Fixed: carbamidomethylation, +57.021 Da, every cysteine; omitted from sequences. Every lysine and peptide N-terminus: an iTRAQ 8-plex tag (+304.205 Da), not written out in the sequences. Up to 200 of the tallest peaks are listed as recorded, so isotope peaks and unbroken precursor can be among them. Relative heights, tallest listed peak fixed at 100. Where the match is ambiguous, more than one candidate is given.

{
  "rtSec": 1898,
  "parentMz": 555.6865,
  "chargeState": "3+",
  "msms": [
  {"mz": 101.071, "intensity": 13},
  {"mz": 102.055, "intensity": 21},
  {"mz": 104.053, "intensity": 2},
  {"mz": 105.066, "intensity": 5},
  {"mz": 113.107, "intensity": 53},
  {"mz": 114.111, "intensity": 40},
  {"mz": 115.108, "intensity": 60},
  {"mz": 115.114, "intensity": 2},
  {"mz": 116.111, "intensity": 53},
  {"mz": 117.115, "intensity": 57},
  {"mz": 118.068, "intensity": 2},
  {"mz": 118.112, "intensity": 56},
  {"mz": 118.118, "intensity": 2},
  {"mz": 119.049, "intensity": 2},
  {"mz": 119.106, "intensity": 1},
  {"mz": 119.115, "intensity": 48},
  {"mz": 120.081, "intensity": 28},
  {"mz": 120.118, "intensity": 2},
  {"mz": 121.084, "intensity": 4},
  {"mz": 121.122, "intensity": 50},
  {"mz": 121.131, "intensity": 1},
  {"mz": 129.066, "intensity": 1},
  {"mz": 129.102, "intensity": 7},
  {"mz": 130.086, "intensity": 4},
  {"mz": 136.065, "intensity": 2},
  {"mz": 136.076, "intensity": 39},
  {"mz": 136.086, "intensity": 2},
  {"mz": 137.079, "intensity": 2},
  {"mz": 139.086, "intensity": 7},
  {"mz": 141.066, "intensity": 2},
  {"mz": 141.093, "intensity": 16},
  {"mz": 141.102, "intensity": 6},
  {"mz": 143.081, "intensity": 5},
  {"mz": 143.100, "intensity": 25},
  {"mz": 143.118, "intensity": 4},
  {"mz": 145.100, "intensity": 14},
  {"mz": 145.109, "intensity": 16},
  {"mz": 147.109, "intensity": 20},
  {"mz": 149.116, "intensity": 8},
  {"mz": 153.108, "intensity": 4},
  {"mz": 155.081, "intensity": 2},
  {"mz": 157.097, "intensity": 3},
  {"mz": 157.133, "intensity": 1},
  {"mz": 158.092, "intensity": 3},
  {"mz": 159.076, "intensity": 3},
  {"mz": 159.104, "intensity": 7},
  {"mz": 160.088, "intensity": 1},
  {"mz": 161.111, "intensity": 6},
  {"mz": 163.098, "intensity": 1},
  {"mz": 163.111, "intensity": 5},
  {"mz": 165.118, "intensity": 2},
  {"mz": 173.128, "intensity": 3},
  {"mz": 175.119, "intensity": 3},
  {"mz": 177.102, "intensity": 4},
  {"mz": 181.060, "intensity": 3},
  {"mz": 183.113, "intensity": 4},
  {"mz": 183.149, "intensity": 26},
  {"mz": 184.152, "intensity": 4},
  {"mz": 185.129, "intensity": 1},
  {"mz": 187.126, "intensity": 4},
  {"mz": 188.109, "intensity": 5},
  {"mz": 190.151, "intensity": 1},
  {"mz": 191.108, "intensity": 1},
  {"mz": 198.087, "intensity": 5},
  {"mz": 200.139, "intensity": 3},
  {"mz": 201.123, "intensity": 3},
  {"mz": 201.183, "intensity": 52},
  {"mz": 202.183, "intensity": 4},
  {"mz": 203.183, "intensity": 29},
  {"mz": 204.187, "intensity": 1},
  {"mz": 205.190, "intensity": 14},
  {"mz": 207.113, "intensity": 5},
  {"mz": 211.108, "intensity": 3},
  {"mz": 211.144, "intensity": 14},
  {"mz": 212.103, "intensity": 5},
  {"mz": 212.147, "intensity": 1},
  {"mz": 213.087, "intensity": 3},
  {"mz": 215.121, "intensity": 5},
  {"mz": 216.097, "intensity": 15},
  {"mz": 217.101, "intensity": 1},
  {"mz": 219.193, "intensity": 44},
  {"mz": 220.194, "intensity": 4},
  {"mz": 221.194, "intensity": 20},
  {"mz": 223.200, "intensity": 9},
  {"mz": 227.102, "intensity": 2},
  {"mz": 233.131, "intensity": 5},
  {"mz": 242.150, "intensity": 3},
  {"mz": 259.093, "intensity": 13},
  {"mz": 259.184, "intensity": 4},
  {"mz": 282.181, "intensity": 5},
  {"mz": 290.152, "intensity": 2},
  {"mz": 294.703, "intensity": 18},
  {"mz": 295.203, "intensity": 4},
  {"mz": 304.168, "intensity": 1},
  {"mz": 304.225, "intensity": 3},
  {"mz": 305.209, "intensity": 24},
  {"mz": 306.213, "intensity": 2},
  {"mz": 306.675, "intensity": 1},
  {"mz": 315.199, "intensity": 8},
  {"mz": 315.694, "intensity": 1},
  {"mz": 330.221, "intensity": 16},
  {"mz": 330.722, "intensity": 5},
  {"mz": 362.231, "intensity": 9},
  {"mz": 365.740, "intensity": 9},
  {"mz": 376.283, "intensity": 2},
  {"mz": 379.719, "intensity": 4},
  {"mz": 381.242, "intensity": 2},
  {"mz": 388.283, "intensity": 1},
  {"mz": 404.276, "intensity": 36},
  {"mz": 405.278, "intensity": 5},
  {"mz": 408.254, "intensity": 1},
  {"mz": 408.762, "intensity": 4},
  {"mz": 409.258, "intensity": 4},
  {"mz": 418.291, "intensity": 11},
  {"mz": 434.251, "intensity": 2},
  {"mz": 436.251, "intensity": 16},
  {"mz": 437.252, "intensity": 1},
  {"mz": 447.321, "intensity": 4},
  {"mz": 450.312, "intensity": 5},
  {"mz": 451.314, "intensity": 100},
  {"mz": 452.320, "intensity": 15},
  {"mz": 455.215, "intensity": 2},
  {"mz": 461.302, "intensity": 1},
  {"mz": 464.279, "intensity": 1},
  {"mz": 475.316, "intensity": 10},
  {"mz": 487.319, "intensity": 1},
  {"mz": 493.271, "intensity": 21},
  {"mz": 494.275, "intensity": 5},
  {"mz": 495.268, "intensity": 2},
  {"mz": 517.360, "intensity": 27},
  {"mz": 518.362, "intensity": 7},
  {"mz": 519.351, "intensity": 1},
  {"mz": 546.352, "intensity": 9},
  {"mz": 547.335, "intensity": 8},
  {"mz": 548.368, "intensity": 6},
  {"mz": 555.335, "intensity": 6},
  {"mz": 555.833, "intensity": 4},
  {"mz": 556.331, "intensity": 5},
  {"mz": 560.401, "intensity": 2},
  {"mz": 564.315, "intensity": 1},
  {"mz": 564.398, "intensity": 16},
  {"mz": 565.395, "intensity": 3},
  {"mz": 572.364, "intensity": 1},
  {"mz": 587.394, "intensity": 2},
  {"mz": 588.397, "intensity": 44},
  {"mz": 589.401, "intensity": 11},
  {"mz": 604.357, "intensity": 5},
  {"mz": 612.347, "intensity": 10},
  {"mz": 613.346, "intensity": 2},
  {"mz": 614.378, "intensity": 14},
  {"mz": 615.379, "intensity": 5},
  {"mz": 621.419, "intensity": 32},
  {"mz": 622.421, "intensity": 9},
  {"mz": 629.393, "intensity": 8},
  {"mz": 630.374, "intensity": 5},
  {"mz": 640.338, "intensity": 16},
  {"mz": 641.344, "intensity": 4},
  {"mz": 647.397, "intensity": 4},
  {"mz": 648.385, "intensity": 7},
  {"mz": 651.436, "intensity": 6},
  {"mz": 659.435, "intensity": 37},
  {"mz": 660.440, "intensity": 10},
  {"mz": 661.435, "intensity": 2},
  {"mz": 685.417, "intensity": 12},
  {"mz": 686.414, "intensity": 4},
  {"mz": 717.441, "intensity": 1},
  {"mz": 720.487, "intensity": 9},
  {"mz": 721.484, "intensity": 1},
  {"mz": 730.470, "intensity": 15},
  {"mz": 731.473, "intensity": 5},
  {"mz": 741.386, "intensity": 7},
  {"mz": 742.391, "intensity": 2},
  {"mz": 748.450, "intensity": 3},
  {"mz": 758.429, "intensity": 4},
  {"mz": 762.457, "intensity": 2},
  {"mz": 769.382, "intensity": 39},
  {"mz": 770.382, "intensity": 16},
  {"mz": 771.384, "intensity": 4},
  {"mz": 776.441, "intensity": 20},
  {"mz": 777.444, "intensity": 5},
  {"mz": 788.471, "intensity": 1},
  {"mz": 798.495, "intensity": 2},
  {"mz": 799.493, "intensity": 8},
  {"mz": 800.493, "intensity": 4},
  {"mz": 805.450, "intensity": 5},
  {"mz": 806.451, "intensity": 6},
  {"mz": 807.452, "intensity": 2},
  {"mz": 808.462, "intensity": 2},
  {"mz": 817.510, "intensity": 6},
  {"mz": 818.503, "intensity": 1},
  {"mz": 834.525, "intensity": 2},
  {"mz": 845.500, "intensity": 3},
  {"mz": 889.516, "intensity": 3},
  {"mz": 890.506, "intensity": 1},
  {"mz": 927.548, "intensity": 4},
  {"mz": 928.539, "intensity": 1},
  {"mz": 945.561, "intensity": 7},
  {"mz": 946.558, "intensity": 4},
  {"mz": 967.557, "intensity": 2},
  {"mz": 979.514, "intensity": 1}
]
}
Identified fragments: 101.07 is imm(Q), 113.11 is tag reporter, 114.11 is tag reporter, 115.11 is tag reporter, 115.11 is tag reporter, 116.11 is tag reporter, 117.12 is tag reporter, 118.11 is tag reporter, 118.12 is tag reporter, 119.11 is tag reporter, 119.12 is tag reporter, 120.12 is tag reporter, 121.12 is tag reporter, 305.21 is cleaved tag, 306.21 is cleaved tag isotope, 376.28 is a1, 404.28 is b1, 405.28 is b1 isotope, 451.31 is y1, 452.32 is y1 isotope, 517.36 is b2, 518.36 is b2 isotope, 560.40 is a3, 564.40 is y2, 588.40 is b3, 589.40 is b3 isotope, 621.42 is y3, 622.42 is y3 isotope, 659.44 is b4, 660.44 is b4 isotope, 720.49 is y4, 721.48 is y4 isotope, 730.47 is b5, 731.47 is b5 isotope, 799.49 is b6-18, 800.49 is b6-18 isotope, 927.55 is b7-18, 928.54 is b7-17, 945.56 is b7, 946.56 is b7 isotope
Interpretation: VLAAASQVGIK, 99%
Modifications: only the fixed ones; Theoretical neutral mass: 1664.0446 Da; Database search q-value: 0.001; Taxon: Microcystis aeruginosa; Observed mass: 1664.038 Da; Order not fixed by the main ion series: S6-Q7

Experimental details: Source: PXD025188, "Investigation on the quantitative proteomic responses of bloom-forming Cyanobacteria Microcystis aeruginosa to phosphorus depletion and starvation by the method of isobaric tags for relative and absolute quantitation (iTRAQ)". The specimen is from Microcystis aeruginosa. The sample: strain: FACHB-905; material: cells; medium: BG-11 with varied phosphorus; time: 7 days; mixed conditions: phosphorus 5.4 mg/L (2 replicates), 0.054 mg/L (3 replicates), 0 mg/L (3 replicates); fraction: SCX fraction 6. Proteins were subjected to digestion with trypsin. Instrument: Q Exactive HF; fragmentation: HCD.